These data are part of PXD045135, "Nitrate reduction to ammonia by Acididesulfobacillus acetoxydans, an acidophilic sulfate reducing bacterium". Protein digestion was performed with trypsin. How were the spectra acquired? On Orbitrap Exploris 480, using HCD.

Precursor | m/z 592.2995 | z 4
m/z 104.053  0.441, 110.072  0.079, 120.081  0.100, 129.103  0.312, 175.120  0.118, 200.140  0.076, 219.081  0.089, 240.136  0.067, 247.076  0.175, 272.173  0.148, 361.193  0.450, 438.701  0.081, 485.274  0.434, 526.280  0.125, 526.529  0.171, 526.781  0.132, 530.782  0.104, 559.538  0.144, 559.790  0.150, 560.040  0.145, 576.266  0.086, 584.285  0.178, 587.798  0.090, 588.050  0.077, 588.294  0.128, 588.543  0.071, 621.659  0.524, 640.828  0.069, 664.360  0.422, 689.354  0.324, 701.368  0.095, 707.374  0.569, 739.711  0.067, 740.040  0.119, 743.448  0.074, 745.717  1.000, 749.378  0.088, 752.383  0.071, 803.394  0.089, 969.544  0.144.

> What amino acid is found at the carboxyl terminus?
Arginine (R).

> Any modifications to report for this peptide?
No modification to report.

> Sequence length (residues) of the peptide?
Its length is 19 residues.

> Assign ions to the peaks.
175.120: y1
361.193: y5(2+)
584.285: y9(2+)
640.828: y10(2+)
689.354: y11(2+)
621.659: y15(3+)
664.360: y16(3+)
707.374: y17(3+)
530.782: y17(4+)
745.717: y18(3+)
559.538: y18(4+)
247.076: b2
438.701: b7(2+)
219.081: a2
587.798: parent-H2O(4+)
104.053: immonium M
120.081: immonium F
559.790: y18(4+) M+1
560.040: y18(4+) M+2
588.050: parent-H2O(4+) M+1

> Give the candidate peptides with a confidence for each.
MDEKSERIPLTVMDFNRER
Probability correct: 0.99